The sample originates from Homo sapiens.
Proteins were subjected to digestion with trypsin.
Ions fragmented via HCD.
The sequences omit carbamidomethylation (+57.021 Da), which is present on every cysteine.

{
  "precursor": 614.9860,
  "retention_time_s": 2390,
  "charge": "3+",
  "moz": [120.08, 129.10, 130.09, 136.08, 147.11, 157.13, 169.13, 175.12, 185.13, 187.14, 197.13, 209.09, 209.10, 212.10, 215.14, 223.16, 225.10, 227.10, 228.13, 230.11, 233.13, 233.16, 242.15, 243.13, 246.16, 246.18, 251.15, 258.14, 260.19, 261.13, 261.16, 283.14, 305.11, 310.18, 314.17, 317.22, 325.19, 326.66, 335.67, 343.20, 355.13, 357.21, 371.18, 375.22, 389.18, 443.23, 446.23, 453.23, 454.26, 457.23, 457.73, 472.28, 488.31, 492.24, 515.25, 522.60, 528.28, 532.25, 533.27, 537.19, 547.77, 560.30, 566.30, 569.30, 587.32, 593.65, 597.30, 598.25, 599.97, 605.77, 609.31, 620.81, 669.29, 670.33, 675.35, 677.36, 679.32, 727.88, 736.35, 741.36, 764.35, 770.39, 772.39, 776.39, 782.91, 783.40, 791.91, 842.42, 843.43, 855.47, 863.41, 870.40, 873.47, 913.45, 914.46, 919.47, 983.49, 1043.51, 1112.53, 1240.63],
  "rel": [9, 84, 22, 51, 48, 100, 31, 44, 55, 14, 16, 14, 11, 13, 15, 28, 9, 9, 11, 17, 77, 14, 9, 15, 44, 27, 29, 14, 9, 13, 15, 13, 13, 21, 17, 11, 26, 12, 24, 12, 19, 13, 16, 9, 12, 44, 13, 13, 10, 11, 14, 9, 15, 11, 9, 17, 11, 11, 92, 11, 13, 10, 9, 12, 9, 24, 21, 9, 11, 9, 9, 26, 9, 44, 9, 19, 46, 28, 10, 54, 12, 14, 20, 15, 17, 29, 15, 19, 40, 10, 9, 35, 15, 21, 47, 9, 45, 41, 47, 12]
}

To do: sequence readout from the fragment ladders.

Precursor: m/z 614.9860; charge: 3+; neutral mass: 1841.936 Da.

Reading from the C-terminal end, the y series starts at water plus a proton (19.018):
y1 175.12: +156.10 = R
y2 246.16: +71.04 = A
y4 446.23: +200.07 = tentatively A + E, order unknown
y5 533.27: +87.04 = S
y6 670.33: +137.06 = H
y7 741.36: +71.03 = A
y8 870.40: +129.04 = E
y9 983.49: +113.09 = L/I
y10 1112.53: +129.04 = E
y11 1240.63: +128.10 = K
From the last y ion up to MH+: 602.31 = residues left unassigned

b ladder (N-terminus first), start = proton (1.007):
b2 261.13: +260.12 = tentatively L/I + M(+15.99), or P + Y, order unknown
b3 389.18: +128.05 = Q

From b 389.18, y 1240.63 and the neutral mass: 214.14 = tentatively L/I + T, order unknown

Sequence with mass gaps: [260.12 Da]Q[214.14 Da]KELEAHS[200.07 Da]AR. L = Leu or Ile.

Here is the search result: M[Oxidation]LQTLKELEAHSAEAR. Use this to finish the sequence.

260.12: M[Oxidation]L, 260.119 by calculation
214.14: TL, 214.132 by calculation
200.07: AE, 200.080 by calculation
The whole peptide comes to 1841.931 Da, against 1841.936 measured.

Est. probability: 0.99
Fragment annotation: 175.12 (y1); 197.13 (b2-CH4SO); 233.13 (a2); 246.16 (y2); 261.13 (b2); 314.17 (int(LEA)); 325.19 (b3-CH4SO); 326.66 (y6-H2O^2); 335.67 (y6^2); 343.20 (int(LQT)); 371.18 (y7^2); 389.18 (b3); 446.23 (y4); 472.28 (int(TLKE)); 492.24 (y9^2); 515.25 (y5-H2O); 528.28 (y14^3); 533.27 (y5); 547.77 (y10-H2O^2); 587.32 (b10^2); 593.65 (precursor-CH4SO^3); 609.31 (precursor-NH3^3); 620.81 (y11^2); 670.33 (y6); 677.36 (y12^2); 727.88 (y13^2); 741.36 (y7); 782.91 (y14-H2O^2); 783.40 (y14-NH3^2); 791.91 (y14^2); 843.43 (b7-NH3); 870.40 (y8); 983.49 (y9); 1112.53 (y10); 1240.63 (y11)